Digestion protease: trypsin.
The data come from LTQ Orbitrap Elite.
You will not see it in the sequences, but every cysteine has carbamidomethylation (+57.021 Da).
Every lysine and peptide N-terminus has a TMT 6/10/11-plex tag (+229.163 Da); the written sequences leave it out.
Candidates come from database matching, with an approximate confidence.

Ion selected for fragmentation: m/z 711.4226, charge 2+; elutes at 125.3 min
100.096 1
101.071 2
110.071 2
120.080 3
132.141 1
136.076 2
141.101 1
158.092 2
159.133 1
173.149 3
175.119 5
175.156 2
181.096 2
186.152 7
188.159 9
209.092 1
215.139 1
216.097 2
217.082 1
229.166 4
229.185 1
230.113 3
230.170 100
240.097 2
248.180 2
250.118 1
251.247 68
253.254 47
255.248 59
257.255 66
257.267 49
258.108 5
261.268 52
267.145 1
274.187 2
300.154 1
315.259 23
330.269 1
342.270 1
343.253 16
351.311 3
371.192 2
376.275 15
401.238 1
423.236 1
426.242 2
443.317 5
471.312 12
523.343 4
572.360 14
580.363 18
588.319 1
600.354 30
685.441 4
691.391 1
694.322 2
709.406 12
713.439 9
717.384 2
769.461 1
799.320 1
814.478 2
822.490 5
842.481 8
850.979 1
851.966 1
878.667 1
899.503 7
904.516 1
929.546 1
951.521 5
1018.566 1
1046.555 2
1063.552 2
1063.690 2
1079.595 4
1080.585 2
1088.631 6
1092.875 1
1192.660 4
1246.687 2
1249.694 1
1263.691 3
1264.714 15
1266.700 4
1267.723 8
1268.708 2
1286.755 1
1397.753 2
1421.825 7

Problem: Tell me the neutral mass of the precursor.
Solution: 1420.831 Da, the result of (m/z minus 1.00728) times 2.

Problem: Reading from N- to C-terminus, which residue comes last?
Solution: Lysine, written K.

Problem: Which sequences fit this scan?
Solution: IQEIEGFK, probability 99%

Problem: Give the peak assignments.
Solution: [(101.071, "imm Q"), (120.080, "imm F"), (230.170, "intact tag"), (300.154, "int(IEG)"), (315.259, "a(1)"), (343.253, "b(1)"), (371.192, "int(QEI)"), (376.275, "y(1)"), (443.317, "a(2)"), (471.312, "b(2)"), (523.343, "y(2)"), (572.360, "a(3)"), (580.363, "y(3)"), (600.354, "b(3)"), (685.441, "a(4)"), (691.391, "y(4)-H2O"), (709.406, "y(4)"), (713.439, "b(4)"), (822.490, "y(5)"), (842.481, "b(5)"), (899.503, "b(6)"), (1079.595, "y(7)")]

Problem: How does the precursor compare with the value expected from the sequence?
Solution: The computed m/z is 711.4239; the error is therefore -1.8 ppm.

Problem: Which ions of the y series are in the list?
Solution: y1, y2, y3, y4, y5 and y7.

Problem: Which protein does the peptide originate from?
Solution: Thymosin beta (MGAL_10B004180, A0A8B6DFA7), residues 167 to 174 (not unique: other genes encoding it, 1).